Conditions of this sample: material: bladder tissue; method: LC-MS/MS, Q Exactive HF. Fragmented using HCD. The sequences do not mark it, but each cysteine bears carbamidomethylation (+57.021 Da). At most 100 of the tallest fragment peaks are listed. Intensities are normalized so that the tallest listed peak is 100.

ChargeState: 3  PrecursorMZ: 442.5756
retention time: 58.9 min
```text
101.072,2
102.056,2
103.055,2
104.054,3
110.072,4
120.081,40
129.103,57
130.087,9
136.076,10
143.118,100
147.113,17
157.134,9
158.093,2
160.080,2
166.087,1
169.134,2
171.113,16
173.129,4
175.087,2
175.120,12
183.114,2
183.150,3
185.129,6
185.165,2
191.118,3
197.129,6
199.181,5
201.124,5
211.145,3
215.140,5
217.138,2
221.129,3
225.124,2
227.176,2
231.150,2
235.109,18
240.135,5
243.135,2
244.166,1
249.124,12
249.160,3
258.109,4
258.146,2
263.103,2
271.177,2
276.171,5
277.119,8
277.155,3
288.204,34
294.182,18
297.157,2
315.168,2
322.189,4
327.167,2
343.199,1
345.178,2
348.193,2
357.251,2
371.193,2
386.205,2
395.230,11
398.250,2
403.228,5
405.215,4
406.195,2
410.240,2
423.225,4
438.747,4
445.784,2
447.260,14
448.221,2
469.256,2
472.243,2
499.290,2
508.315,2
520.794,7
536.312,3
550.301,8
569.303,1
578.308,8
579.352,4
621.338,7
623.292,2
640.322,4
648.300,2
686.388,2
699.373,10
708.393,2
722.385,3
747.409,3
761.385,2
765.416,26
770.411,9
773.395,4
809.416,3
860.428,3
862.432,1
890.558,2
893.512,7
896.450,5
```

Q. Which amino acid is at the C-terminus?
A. Lysine [K].

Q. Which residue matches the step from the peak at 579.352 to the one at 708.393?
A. Gap 129.041: glutamate (E), residue mass 129.043.

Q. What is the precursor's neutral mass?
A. It is 1324.705 Da, since (m/z − 1.00728) × 3 gives that value.

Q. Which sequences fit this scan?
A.
1. GIDFKGEAITFK (confidence 99%)

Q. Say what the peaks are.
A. 147.113 -> y1, 294.182 -> y2, 395.230 -> y3, 508.315 -> y4, 579.352 -> y5, 708.393 -> y6, 765.416 -> y7, 893.512 -> y8, 447.260 -> y8^2+, 520.794 -> y9^2+, 578.308 -> y10^2+, 171.113 -> b2, 129.103 -> y1-H2O, 130.087 -> y1-NH3, 276.171 -> y2-H2O, 277.155 -> y2-NH3, 747.409 -> y7-H2O, 438.747 -> y8-NH3^2+, 569.303 -> y10-H2O^2+, 143.118 -> a2, 258.146 -> a3, 157.134 -> internal AI-CO, 185.129 -> internal AI, 197.129 -> internal IT-H2O, 215.140 -> internal IT, 221.129 -> internal TF-CO, 235.109 -> internal DF-CO, 249.124 -> internal TF, 258.109 -> internal GEA, 263.103 -> internal DF, 297.157 -> internal KGE-H2O, 315.168 -> internal KGE, 371.193 -> internal GEAI, 386.205 -> internal KGEA, 448.221 -> internal DFKG, 102.056 -> immonium E, 120.081 -> immonium F

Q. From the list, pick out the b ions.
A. b2.